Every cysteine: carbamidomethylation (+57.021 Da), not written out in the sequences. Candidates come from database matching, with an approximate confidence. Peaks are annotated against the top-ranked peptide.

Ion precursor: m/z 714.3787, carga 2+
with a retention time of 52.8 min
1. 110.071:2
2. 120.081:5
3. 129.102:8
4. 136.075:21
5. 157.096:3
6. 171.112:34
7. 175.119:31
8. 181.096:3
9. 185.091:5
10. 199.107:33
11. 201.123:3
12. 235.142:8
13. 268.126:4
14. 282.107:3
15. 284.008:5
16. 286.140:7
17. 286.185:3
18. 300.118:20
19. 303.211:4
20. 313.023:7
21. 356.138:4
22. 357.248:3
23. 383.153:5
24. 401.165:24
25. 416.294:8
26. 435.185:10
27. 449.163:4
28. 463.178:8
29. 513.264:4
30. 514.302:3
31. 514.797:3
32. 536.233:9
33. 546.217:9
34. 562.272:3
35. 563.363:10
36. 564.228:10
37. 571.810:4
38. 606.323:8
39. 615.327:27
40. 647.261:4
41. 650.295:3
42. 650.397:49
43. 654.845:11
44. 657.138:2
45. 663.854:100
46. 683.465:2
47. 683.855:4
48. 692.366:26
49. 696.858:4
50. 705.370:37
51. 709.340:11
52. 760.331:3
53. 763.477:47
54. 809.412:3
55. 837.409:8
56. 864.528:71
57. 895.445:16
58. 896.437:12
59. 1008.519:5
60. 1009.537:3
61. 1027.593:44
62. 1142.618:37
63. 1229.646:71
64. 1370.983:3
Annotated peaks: 175.119 [y1] | 303.211 [y2] | 416.294 [y3] | 563.363 [y4] | 650.397 [y5] | 763.477 [y6] | 864.528 [y7] | 1027.593 [y8] | 514.302 [y8^2] | 1142.618 [y9] | 571.810 [y9^2] | 1229.646 [y10] | 615.327 [y10^2] | 663.854 [y11^2] | 199.107 [b2] | 286.140 [b3] | 401.165 [b4] | 564.228 [b5] | 286.185 [y2-NH3] | 606.323 [y10-H2O^2] | 654.845 [y11-H2O^2] | 181.096 [b2-H2O] | 268.126 [b3-H2O] | 383.153 [b4-H2O] | 546.217 [b5-H2O] | 647.261 [b6-H2O] | 171.112 [a2] | 536.233 [a5] | 705.370 [prec-H2O^2] | 157.096 [PS-CO internal] | 185.091 [PS internal] | 201.123 [LS internal] | 282.107 [PSD-H2O internal] | 300.118 [PSD internal] | 463.178 [PSDY internal] | 120.081 [imm. F] | 136.075 [imm. Y]
Leading candidate: TPSDYTLSFLKR
Confidence: 99%
Formula: C65H102N16O20 | Precursor error: -1.9 ppm | Share of listed intensity explained: 82% | Cleavages seen: 11 of 11 | From protein: Menin (MEN1, O00255) | Organism: Homo sapiens

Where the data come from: Sample organism: Homo sapiens. Spectra were acquired by HCD fragmentation.